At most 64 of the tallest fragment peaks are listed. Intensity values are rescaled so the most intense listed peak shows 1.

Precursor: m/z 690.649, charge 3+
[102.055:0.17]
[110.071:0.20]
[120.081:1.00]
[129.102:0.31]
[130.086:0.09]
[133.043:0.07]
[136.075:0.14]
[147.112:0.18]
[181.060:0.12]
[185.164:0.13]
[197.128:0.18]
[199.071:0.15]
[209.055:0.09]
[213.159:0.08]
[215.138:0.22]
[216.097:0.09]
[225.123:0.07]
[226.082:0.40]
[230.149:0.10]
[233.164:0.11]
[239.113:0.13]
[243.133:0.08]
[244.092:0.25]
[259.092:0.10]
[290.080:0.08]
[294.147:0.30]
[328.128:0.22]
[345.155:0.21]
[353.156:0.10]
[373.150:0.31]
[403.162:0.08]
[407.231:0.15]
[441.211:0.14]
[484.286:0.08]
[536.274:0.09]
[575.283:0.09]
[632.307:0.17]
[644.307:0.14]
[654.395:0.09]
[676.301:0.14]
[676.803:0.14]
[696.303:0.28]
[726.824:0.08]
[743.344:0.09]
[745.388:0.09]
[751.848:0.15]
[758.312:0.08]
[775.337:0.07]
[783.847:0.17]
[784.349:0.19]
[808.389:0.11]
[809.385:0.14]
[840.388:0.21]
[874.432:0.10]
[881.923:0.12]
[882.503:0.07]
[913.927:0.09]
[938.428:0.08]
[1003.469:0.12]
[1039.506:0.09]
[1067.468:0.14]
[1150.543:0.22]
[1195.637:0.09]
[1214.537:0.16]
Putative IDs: none found
Precursor neutral mass: 2068.925 Da

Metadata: Sample details: organism: microbial mat metagenome (Epsilon- and Gammaproteobacteria); material: filamentous microbial biofilm; setting: shallow-water marine gas vent, about 3 m depth; extract: total protein, Laemmli buffer and urea, in-gel trypsin digest; method: label-free nanoLC-MS/MS, C18, Q Exactive HF, data-dependent acquisition. Digestion: trypsin.